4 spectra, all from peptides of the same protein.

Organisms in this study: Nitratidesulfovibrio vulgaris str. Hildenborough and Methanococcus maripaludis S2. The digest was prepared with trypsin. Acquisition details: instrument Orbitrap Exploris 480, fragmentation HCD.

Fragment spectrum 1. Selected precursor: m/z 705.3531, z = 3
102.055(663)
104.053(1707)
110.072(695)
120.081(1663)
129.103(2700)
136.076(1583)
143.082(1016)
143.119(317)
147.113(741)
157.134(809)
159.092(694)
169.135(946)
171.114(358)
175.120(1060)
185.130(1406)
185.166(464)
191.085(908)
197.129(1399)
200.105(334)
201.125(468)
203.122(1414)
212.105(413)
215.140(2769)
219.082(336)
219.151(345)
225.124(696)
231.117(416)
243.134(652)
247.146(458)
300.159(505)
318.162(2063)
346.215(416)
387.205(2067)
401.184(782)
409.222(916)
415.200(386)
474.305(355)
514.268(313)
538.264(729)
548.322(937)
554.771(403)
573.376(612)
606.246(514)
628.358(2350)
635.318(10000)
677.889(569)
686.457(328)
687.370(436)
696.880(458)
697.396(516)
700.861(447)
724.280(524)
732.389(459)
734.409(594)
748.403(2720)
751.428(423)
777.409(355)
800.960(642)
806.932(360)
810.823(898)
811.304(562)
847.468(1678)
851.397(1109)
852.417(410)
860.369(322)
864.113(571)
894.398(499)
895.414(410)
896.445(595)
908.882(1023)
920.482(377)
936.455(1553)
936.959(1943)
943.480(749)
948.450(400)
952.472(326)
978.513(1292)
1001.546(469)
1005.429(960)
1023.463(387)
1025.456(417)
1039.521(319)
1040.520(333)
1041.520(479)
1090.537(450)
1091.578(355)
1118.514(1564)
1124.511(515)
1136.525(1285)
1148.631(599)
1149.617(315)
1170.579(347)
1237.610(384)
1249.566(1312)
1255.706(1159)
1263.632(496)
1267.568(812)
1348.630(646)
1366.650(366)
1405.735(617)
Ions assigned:
175.120	y1 +R
409.222	y3 +SF
538.264	y4 +E
635.318	y5 +P
318.162	y5(2+)
748.403	y6 +L
847.468	y7 +V
978.513	y8 +M
1148.631	y10 +GI
1263.632	y11 +D
700.861	y12(2+) +H
936.455	y17(2+)
243.134	b2 +EL
300.159	b3 +G
851.397	b8
1136.525	b11 +DGI
1267.568	b12 +M
1366.650	b13 +V
225.124	b2-18
1005.429	b10-18
1118.514	b11-18
1249.566	b12-18
1348.630	b13-18
102.055	a1
215.140	a2
143.119	int. LG-28
171.114	int. LG
203.122	int. MV-28
231.117	int. MV
104.053	imm M
110.072	imm H
120.081	imm F
936.959	y17(2+)+i
Peptide: ELGLGEDHDGIMVLPESFR
How sure: 99%
Other candidates: none found

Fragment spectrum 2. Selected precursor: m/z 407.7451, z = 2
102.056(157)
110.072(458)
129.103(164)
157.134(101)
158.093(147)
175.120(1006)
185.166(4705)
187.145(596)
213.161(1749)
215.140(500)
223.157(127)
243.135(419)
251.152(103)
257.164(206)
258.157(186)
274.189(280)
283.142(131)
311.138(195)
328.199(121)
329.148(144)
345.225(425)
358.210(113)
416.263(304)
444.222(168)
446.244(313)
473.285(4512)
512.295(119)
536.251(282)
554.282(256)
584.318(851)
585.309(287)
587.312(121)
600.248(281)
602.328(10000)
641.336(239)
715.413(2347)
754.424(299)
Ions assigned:
175.120	y1 +R
274.189	y2 +V
345.225	y3 +A
416.263	y4 +A
473.285	y5 +G
602.328	y6 +E
715.413	y7 +L
358.210	y7(2+)
213.161	b2 +VL
158.093	y1-17
257.164	y2-17
328.199	y3-17
584.318	y6-18
185.166	a2
215.140	int. LE-28
243.135	int. LE
329.148	int. EGAA
102.056	imm E
Peptide: VLEGAAVR
How sure: 99%
Other candidates: none found

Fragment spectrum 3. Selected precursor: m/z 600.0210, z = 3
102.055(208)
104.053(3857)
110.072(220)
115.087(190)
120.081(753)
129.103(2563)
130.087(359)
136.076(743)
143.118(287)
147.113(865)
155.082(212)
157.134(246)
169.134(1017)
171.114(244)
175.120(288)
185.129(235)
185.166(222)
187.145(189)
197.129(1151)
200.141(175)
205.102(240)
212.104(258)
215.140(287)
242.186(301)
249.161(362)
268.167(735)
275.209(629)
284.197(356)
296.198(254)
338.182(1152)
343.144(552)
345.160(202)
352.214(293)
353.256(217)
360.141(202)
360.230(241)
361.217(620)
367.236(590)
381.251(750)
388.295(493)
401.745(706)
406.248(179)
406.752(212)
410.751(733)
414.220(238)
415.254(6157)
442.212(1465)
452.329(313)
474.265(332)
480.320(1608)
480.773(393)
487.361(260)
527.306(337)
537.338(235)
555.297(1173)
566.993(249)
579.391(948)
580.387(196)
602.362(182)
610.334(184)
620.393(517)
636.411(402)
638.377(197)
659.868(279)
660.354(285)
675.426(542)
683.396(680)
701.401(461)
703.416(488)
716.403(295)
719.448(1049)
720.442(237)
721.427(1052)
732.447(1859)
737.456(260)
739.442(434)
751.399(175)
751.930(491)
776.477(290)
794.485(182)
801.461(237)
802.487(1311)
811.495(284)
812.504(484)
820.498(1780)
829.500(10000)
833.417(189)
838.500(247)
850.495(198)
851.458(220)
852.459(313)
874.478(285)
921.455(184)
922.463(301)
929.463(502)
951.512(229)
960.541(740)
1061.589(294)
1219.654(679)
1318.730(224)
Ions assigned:
147.113	y1 +K
275.209	y2 +K
388.295	y3 +I
487.361	y4 +V
675.426	y6 +GM
732.447	y7 +G
829.500	y8 +P
415.254	y8(2+)
960.541	y9 +M
480.773	y9(2+)
1061.589	y10 +T
1219.654	y12 +GT
610.334	y12(2+)
1318.730	y13 +V
659.868	y13(2+)
716.403	y14(2+) +L
751.930	y15(2+) +A
801.461	y16(2+) +V
566.993	y17(3+) +P
197.129	b2 +VP
296.198	b3 +V
367.236	b4 +A
480.320	b5 +L
579.391	b6 +V
636.411	b7 +G
737.456	b8 +T
838.500	b9 +T
129.103	y1-18
130.087	y1-17
719.448	b8-18
820.498	b9-18
169.134	a2
143.118	int. VA-28
155.082	int. PG
157.134	int. AL-28
171.114	int. VA
185.129	int. AL
212.104	int. PGG
242.186	int. IK
268.167	int. PVA
284.197	int. VAL
343.144	int. MPGG
345.160	int. GGMV
381.251	int. PVAL
442.212	int. PGGMV
537.338	int. PVALVG
555.297	int. PGGMVI
104.053	imm M
Peptide: VPVALVGTTMPGGMVIKK
How sure: 99%
Other candidates: none found

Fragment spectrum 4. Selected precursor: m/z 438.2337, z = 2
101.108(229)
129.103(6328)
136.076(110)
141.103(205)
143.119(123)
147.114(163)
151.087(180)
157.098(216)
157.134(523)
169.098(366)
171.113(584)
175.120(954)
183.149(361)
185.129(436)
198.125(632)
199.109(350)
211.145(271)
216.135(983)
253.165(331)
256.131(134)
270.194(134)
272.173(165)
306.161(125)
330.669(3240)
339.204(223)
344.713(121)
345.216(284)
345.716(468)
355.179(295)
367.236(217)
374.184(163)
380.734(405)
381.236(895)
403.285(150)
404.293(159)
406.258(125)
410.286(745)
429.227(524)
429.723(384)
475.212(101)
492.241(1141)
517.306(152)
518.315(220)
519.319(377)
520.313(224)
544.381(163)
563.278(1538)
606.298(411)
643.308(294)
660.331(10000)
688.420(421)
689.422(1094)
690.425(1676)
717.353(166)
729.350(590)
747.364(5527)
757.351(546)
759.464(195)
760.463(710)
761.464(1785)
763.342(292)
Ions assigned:
175.120	y1 +R
306.161	y2 +M
492.241	y3 +W
563.278	y4 +A
660.331	y5 +P
330.669	y5(2+)
747.364	y6 +S
374.184	y6(2+)
216.135	b2 +KS
475.212	y3-17
643.308	y5-17
729.350	y6-18
198.125	b2-18
199.109	b2-17
101.108	a1
429.227	prec-18(2+)
429.723	prec-17(2+)
141.103	int. PA-28
169.098	int. PA
256.131	int. SPA
355.179	int. PAW
Peptide: KSPAWMR
How sure: 99%
Other candidates: none found

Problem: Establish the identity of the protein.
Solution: Phenylalanine--tRNA ligase beta subunit (pheT, Q728S0, Nitratidesulfovibrio vulgaris).

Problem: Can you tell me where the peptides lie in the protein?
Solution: VPVALVGTTMPGGMVIKK (90-107), ELGLGEDHDGIMVLPESFR (124-142), VLEGAAVR (222-229), KSPAWMR (230-236).

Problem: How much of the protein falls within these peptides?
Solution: covered=52; length=798 residues; coverage=7%